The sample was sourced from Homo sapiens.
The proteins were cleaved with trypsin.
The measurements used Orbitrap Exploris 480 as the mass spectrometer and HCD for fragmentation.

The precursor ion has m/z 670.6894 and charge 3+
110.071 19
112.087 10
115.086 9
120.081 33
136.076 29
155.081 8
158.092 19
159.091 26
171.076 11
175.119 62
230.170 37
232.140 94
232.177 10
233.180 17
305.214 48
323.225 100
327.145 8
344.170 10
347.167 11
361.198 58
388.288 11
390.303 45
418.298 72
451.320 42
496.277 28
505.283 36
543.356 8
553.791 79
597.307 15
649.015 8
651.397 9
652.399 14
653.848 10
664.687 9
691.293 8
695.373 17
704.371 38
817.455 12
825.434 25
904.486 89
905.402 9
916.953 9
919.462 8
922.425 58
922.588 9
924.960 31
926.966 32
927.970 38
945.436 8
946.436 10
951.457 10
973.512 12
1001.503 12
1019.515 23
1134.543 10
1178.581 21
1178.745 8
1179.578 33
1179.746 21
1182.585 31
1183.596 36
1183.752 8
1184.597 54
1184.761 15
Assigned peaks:
y7 904.486
b7(2+) 553.791
y1 175.119
y2 361.198
cleaved tag 305.214
y5 704.371
b6(2+) 496.277
imm. W 159.091
b12(2+) 825.434
y8 1019.515
y1-NH3 158.092
b10-H2O(2+) 695.373
b8(2+) 597.307
y6 817.455
y8-H2O 1001.503
imm. R-NH3 112.087
b9(2+) 653.848
y2-NH3 344.170
y9 1134.543
precursor-H2O(3+) 664.687
b2-NH3 543.356
Rank 1: (tmtpro)-RVSQTDN(deam)SITLEWR
Confidence: very high, 99%
Mods: a TMTpro tag on the N-terminus and deamidation on N7; Elemental formula: C80[13C]7H141N23[15N]2O29; Calculated mass: 2009.0503 Da; Precursor error: -1.9 ppm; Share of listed intensity explained: 36%; Measured neutral mass: 2009.046 Da; Stretches of unproven order: R1-T5, T10-E12